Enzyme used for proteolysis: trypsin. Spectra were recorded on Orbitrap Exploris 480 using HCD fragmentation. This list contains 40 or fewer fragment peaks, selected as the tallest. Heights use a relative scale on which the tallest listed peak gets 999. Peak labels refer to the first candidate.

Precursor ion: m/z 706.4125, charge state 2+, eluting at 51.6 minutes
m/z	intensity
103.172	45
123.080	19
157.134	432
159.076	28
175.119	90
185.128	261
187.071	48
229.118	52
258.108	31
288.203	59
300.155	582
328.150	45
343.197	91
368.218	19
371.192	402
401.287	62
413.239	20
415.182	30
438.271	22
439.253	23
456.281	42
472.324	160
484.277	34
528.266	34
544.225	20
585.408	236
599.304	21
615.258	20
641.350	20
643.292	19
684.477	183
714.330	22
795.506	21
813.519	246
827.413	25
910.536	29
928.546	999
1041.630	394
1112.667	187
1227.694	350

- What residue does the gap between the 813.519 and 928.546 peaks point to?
  Gap: 115.027 | Match: aspartate (D) | Residue mass: 115.027

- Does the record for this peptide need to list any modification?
  No modifications to list.

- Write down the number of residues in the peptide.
  It has 13 residues.

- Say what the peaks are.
  157.134 a2, 159.076 int(DA-CO), 175.119 y1, 185.128 b2, 187.071 int(DA), 229.118 int(LD), 288.203 y2, 300.155 b3, 343.197 a4, 371.192 b4, 401.287 y3, 413.239 int(LDAI), 415.182 int(DAID), 456.281 a5, 472.324 y4, 484.277 b5, 585.408 y5, 599.304 b6, 684.477 y6, 795.506 y7-H2O, 813.519 y7, 827.413 b8, 910.536 y8-H2O, 928.546 y8, 1041.630 y9, 1112.667 y10, 1227.694 y11

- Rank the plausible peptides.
  ALDAIDEVIALIR - secure

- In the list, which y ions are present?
  y1, y2, y3, y4, y5, y6, y7, y8, y9, y10 and y11.

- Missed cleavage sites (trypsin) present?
  No missed cleavages.

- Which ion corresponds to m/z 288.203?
  The ion at m/z 288.203 is y2, corresponding to the last 2 residues (IR), charge 1+.

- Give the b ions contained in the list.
  b2, b3, b4, b5, b6 and b8.